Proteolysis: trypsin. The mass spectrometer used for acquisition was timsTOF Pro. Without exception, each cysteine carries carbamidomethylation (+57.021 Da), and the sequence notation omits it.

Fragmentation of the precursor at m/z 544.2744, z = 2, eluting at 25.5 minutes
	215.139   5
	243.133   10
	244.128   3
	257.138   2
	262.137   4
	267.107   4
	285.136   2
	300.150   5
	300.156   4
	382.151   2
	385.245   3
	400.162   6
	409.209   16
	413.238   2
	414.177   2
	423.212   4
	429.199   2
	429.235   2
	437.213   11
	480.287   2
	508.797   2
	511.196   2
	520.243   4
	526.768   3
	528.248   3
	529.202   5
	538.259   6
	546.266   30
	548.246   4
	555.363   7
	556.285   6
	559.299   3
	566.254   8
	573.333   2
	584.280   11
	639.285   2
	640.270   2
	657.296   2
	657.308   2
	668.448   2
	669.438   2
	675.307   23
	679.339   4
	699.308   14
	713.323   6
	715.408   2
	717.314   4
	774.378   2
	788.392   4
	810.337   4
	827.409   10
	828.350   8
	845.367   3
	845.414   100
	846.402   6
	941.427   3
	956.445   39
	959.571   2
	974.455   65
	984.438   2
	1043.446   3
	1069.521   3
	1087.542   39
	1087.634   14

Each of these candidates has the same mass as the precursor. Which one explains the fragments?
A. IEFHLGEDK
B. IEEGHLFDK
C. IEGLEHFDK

(C)
Per candidate, the matched b and y ions number 6 for A, 10 for B and 13 for C.

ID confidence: 99%
Assignments:
215.14,a2
243.13,b2
244.13,y2-H2O
257.14,int(HF-CO)
262.14,y2
267.11,int(EH)
285.14,int(HF)
300.16,b3
385.25,a4
400.16,int(HFD)
409.21,y3
413.24,b4
414.18,int(EHF)
423.21,y7++
429.20,int(EGLE)
437.21,int(GLEH)
529.20,int(EHFD)
546.27,y4
657.30,y5-H2O
675.31,y5
679.34,b6
788.39,y6
827.41,y7-H2O
845.41,y7
941.43,b8
956.45,y8-H2O
974.46,y8
1087.54,precursor